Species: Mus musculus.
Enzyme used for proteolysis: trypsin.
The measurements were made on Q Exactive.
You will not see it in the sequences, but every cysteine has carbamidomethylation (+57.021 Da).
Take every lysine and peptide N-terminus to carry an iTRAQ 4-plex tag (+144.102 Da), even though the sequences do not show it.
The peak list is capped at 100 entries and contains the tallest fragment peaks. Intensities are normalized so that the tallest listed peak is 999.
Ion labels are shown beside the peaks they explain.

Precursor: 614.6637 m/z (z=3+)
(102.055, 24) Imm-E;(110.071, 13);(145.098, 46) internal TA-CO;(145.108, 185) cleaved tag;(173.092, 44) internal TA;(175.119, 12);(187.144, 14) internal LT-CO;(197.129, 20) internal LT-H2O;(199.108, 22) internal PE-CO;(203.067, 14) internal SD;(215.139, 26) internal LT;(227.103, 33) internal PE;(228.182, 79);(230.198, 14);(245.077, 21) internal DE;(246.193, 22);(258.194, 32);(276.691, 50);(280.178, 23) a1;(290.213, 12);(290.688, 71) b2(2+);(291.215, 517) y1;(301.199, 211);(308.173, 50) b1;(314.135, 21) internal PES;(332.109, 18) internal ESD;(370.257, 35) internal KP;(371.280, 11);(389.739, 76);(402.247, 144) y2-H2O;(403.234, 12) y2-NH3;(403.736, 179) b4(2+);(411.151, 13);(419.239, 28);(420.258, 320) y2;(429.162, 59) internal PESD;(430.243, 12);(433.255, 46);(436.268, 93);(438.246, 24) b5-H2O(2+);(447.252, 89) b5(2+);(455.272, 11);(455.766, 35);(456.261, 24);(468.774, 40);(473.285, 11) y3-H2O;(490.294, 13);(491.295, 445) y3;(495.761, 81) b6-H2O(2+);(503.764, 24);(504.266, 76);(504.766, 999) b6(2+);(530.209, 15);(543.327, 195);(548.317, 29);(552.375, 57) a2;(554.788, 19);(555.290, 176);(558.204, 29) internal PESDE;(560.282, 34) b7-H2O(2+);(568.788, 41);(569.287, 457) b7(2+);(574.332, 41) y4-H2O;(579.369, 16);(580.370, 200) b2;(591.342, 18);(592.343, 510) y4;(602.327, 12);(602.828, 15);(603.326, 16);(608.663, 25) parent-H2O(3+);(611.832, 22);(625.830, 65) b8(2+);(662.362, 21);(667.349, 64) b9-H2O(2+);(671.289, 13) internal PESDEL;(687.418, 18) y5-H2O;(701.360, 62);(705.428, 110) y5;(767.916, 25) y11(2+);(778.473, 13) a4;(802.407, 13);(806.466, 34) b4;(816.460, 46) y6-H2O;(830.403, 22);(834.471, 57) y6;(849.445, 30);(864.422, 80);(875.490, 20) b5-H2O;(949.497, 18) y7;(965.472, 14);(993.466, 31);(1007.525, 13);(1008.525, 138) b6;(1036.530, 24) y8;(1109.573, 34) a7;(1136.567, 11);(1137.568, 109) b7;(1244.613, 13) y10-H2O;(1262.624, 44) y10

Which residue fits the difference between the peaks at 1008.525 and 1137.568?
They sit 129.043 apart, and that matches glutamate (E) (residue mass 129.043).

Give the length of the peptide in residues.
Residue count: 12.

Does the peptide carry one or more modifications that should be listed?
No reportable modification.

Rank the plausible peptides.
1) YKPESDELTAEK | confident

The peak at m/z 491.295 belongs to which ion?
The signal at m/z 491.295 is annotated y3: the last 3 residues (AEK), charge 1+.